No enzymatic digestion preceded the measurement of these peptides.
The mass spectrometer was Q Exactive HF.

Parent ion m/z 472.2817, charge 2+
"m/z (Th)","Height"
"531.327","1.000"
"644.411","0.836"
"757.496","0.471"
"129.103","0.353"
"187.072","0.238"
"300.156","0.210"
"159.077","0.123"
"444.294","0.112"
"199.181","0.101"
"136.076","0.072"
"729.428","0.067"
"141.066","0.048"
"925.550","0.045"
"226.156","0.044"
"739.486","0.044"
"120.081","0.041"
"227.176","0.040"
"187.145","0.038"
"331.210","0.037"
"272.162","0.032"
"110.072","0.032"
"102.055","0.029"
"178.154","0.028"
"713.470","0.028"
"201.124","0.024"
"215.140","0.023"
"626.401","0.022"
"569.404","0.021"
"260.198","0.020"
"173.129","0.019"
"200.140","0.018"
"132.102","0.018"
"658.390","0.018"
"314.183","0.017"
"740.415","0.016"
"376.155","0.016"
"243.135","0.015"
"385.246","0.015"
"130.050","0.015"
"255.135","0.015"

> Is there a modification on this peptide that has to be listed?
The answer is no.

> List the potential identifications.
GELLSIRGV
Probability correct: 99%

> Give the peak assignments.
mz,ion
331.210,y3
444.294,y4
531.327,y5
644.411,y6
757.496,y7
187.072,b2
300.156,b3
314.183,y3-17
626.401,y6-18
739.486,y7-18
159.077,a2
272.162,a3
173.129,internal-LS-28
199.181,internal-LL-28
201.124,internal-LS
215.140,internal-EL-28
227.176,internal-LL
243.135,internal-EL
102.055,Imm-E